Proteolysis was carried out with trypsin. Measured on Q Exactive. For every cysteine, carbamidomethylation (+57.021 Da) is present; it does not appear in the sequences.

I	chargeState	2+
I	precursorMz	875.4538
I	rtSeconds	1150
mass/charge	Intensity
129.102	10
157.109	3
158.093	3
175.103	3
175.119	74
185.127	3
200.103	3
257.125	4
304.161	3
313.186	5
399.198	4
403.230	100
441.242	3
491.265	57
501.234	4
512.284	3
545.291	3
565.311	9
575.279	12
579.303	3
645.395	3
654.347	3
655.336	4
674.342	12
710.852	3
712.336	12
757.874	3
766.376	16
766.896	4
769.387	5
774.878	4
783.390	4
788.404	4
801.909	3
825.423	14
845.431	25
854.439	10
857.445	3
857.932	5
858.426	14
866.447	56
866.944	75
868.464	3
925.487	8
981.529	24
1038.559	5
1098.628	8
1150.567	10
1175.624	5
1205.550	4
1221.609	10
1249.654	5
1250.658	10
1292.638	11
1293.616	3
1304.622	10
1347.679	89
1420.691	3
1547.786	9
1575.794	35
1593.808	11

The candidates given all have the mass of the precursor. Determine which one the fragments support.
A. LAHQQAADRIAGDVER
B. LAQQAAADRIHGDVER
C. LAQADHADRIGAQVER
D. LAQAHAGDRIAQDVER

Option B: LAQQAAADRIHGDVER. Matched b and y ions: 11 for A, 23 for B, 10 for C and 10 for D.

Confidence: very high
Fragment assignments: y1-H2O = 157.109; y1-NH3 = 158.093; y1 = 175.119; b2 = 185.127; int AQ = 200.103; int QQ = 257.125; y2 = 304.161; b3 = 313.186; int AQQA = 399.198; y3 = 403.230; b4 = 441.242; y8++ = 491.265; y4-NH3 = 501.234; b5 = 512.284; b6-H2O = 565.311; y5 = 575.279; b11-H2O++ = 579.303; b7 = 654.347; y12++ = 655.336; b13++ = 674.342; y13-NH3++ = 710.852; y6 = 712.336; b8 = 769.387; y14-NH3++ = 774.878; y14++ = 783.390; b15++ = 788.404; y7 = 825.423; precursor-H2O++ = 866.447; precursor-NH3++ = 866.944; b9 = 925.487; y8 = 981.529; b10 = 1038.559; y10-NH3 = 1150.567; b11 = 1175.624; y11-NH3 = 1221.609; y12-NH3 = 1292.638; b13 = 1347.679; y13-NH3 = 1420.691; y14-H2O = 1547.786; b15 = 1575.794